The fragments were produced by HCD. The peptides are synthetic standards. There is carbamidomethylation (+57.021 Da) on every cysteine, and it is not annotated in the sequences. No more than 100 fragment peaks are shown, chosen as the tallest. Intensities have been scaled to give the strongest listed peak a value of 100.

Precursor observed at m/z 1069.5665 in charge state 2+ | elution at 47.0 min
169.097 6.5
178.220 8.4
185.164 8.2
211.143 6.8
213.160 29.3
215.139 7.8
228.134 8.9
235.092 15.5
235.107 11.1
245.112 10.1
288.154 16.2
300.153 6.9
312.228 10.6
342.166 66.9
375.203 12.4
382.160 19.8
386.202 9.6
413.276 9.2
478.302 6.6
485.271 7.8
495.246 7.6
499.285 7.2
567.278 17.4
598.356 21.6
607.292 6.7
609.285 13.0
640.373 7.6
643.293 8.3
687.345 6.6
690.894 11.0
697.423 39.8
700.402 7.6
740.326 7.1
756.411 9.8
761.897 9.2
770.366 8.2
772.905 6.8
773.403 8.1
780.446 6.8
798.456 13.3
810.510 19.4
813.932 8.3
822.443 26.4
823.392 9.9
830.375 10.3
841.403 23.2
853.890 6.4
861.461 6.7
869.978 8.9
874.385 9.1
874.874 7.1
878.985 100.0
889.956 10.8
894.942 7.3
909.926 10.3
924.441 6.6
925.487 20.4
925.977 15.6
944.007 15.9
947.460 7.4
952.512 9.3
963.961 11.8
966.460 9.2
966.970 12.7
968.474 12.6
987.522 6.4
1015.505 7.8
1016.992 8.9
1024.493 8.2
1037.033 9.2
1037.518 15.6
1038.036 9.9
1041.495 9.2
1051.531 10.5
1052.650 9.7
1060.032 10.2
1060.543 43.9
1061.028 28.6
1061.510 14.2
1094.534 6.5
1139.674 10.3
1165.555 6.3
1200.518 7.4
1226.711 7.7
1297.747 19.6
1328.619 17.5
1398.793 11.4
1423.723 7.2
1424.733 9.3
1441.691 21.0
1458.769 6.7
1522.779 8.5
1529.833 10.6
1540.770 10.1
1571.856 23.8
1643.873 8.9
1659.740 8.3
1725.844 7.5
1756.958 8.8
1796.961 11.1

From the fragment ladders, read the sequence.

The precursor appears at m/z 1069.5665 with charge 2+; its neutral mass is 2137.118 Da.

Beginning at water plus a proton (19.018), read the y ions from the C-terminus:
y2 235.092: +216.074 = a gap consistent with D + T, or E + S
y3 382.160: +147.068 = F
y4 495.246: +113.086 = L/I
y5 609.285: +114.039 = N
y6 740.326: +131.041 = M
y ion 1200.518: +460.192 = residues left unassigned
y ion 1328.619: +128.101 = K
y ion 1441.691: +113.072 = L/I
y ion 1540.770: +99.079 = V
y ion 1725.844: +185.074 = a gap consistent with A + N, or G + Q
Delta mass, final y ion to intact peptide (MH+): 412.28 = residues left unassigned

b series, read from the N-terminus, beginning at a proton (1.007):
b2 213.160: +212.153 = a gap consistent with L/I + V
b3 312.228: +99.068 = V
b4 413.276: +101.048 = T
b6 598.356: +185.080 = a gap consistent with A + N, or G + Q
b7 697.423: +99.067 = V
b8 810.510: +113.087 = L/I
b10 1052.650: +242.140 = a gap consistent with E + L/I, or K + N
b11 1139.674: +87.024 = S
b12 1226.711: +87.037 = S
b13 1297.747: +71.036 = A
b14 1398.793: +101.046 = T
b15 1529.833: +131.040 = M
b16 1643.873: +114.040 = N
b17 1756.958: +113.085 = L/I
What remains between the final b ion and the whole peptide (MH+, less water)? 363.16 = residues left unassigned

Across the two ladders, b 1052.650 to the complement of y 1200.518: 114.04 = N

Putting the steps together: [212.153]VT[185.080]VLKNSSATMNLF[216.074]. This is not a full sequence. I and L are not distinguished.

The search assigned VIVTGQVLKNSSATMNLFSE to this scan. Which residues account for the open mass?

The gap of 212.153 is VI, calculated 212.152.
The gap of 185.080 is GQ, calculated 185.080.
The gap of 216.074 is SE, calculated 216.075.
Whole peptide: calculated 2137.109 Da, measured 2137.118.

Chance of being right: 0.99
Assigned peaks:
235.092	y2
382.160	y3
495.246	y4
609.285	y5
740.326	y6
1200.518	y11
1328.619	y12
1441.691	y13
1540.770	y14
1725.844	y16
213.160	b2
312.228	b3
413.276	b4
598.356	b6
697.423	b7
810.510	b8
1052.650	b10
1139.674	b11
1226.711	b12
1297.747	b13
1398.793	b14
1529.833	b15
1643.873	b16
822.443	b16(2+)
1756.958	b17
878.985	b17(2+)
952.512	b18(2+)
640.373	b13-18(2+)
690.894	b14-18(2+)
756.411	b15-18(2+)
813.932	b16-17(2+)
869.978	b17-18(2+)
944.007	b18-17(2+)
987.522	b19-17(2+)
185.164	a2
1060.543	prec-18(2+)
228.134	int QV
235.107	int FS
375.203	int NLF
386.202	int VTGQ